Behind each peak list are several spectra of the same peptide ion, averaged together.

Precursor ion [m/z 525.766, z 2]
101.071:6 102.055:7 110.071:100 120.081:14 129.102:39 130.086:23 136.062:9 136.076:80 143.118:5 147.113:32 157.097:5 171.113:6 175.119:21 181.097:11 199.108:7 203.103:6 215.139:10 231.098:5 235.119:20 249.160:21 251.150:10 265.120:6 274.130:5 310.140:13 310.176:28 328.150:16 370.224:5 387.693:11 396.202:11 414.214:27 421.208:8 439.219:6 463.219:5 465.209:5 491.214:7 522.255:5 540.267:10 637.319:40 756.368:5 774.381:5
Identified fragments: 102.055: Imm-E, 110.071: Imm-H, 129.102: y1-H2O, 130.086: y1-NH3, 136.076: Imm-Y, 147.113: y1, 171.113: internal PT-CO, 181.097: internal PT-H2O, 199.108: internal PT, 203.103: internal TE-CO, 231.098: internal TE, 235.119: internal HP, 249.160: a2, 251.150: internal LH, 310.140: internal PTE-H2O, 310.176: y2, 328.150: internal PTE, 387.693: y6(2+), 396.202: b3-H2O, 414.214: b3, 421.208: y3-H2O, 439.219: y3, 465.209: internal HPTE, 491.214: internal PTEY, 522.255: y4-H2O, 540.267: y4, 637.319: y5, 756.368: y6-H2O, 774.381: y6
Candidate peptides: {"YLHPTEYK": 0.99}
Formula: C50H71N11O14; Explained intensity: 86%; Bonds covered: 6 of 7; Protein match: GTP pyrophosphokinase (relA, P0AG20); Location: 205-212; Taxon: Escherichia coli

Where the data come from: The sample is from Escherichia coli. Fragmentation used: HCD.